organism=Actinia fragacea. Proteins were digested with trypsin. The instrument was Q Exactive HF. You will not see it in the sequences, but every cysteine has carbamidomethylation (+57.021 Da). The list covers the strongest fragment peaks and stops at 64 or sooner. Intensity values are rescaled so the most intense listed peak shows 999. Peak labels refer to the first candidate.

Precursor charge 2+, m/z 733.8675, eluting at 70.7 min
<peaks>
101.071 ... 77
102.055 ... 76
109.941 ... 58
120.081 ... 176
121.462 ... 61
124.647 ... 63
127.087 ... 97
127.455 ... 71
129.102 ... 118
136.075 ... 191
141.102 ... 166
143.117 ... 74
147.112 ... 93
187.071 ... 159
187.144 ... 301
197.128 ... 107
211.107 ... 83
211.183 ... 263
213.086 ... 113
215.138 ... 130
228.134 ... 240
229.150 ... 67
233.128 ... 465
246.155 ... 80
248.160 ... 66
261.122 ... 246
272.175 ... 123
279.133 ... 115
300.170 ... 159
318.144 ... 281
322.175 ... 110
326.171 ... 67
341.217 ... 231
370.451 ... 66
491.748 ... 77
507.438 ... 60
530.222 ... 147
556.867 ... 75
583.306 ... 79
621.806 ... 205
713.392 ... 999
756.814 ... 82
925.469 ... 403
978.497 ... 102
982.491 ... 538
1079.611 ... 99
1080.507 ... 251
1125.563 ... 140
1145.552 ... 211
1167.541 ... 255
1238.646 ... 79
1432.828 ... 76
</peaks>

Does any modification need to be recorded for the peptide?
Yes, this peptide carries cyclisation to pyroglutamate on the N-terminus.

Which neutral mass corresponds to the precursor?
The calculation (m/z − 1.00728) × 2 returns 1465.720 Da.

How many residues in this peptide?
The peptide is 13 residues long.

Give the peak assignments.
y2 246.155, y6 713.392, y8 925.469, y9 982.491, y9^2 491.748, y10 1145.552, y11^2 621.806, b3 322.175, a2 197.128, internal-PYG 318.144, internal-DPL 326.171, internal-PYGPD 530.222, immonium Q 101.071, immonium E 102.055, immonium Y 136.075

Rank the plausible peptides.
(-17.03)-QLPYGPDPLQEAR [0.99]

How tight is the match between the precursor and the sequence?
The m/z should be 733.8673 in theory, so the error is +0.2 ppm.

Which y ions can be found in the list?
y2, y6, y8, y9, y10 and y11.